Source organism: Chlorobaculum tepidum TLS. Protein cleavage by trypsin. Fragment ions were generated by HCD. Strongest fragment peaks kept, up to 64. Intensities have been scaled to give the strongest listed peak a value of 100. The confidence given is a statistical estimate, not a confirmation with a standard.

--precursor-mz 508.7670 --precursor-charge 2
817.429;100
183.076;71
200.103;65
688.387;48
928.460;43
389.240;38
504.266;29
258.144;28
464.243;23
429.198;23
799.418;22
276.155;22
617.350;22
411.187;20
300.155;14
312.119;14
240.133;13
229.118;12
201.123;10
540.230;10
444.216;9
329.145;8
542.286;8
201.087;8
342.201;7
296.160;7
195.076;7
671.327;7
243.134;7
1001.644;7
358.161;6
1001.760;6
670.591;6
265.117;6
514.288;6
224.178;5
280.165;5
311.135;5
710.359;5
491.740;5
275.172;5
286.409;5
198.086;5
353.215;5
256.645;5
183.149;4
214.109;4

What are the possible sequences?
AQEALDLEK (99%)

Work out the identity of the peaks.
183.076 [b2-NH3]; 200.103 [b2]; 201.087 [int EA]; 201.123 [int LD-CO]; 229.118 [int LD]; 243.134 [int LE]; 258.144 [y2-H2O]; 276.155 [y2]; 300.155 [int ALD]; 311.135 [b3-H2O]; 312.119 [b3-NH3]; 329.145 [b3]; 342.201 [int LDL]; 358.161 [int DLE]; 389.240 [y3]; 429.198 [int EALD]; 464.243 [y8-H2O(2+)]; 504.266 [y4]; 617.350 [y5]; 688.387 [y6]; 799.418 [y7-H2O]; 817.429 [y7]; 928.460 [y8-NH3]

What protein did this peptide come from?
Signal recognition particle protein (ffh, Q8KD87), residues 306 to 314.

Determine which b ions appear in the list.
b2 and b3.

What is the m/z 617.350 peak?
For m/z 617.350, the assignment is y5: the last 5 residues (LDLEK), charge 1+.